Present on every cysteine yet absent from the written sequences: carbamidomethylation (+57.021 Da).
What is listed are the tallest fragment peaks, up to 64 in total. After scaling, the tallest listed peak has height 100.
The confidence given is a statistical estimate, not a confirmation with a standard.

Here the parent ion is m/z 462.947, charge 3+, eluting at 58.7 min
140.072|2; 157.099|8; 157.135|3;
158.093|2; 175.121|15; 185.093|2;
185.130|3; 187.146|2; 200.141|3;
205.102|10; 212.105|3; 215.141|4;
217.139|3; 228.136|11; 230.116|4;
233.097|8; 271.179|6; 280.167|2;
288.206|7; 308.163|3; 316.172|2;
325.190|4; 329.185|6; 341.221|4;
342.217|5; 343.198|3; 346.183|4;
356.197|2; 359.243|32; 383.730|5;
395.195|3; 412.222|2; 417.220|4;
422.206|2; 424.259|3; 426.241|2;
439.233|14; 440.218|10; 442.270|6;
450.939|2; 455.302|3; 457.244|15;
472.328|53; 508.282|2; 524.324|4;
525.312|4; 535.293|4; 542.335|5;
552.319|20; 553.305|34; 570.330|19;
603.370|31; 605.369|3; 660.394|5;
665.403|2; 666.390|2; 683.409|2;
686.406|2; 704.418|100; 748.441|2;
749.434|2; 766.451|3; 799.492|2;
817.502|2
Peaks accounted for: y1 (175.121); y2 (288.206); y3 (359.243); y4 (472.328); y5 (603.370); y6 (704.418); y7 (817.502); b2 (230.116); b3 (343.198); b4 (457.244); b5 (570.330); b6 (683.409); y1-17 (158.093); y2-17 (271.179); y3-17 (342.217); y4-17 (455.302); y6-18 (686.406); y7-18 (799.492); b2-18 (212.105); b3-18 (325.190); b4-18 (439.233); b4-17 (440.218); b5-18 (552.319); b5-17 (553.305); b6-18 (665.403); b6-17 (666.390); b7-18 (766.451); a5 (542.335); internal-LA-28 (157.135); internal-LA (185.130); internal-TL-28 (187.146); internal-LN-28 (200.141); internal-TM-28 (205.102); internal-TL (215.141); internal-LN (228.136); internal-TM (233.097); internal-MLA (316.172); internal-TLN (329.185); internal-LNL (341.221); internal-ITM (346.183); internal-TMLA (417.220); internal-TLNL (442.270)
Interpretation: QTLNLITMLAIR
Certainty: 0.99
Competing matches: none close
Monoisotopic mass: 1385.8065 Da; Explained intensity: 87%; From protein: Terminal nucleotidyltransferase 5A (TENT5A, Q96IP4); Location: 376-387; Taxon: Homo sapiens; Neutral mass: 1385.819 Da; Residues whose order the peaks leave open: Q1-T2

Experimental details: The material is from Homo sapiens. Digested with trypsin. The fragmentation method was HCD.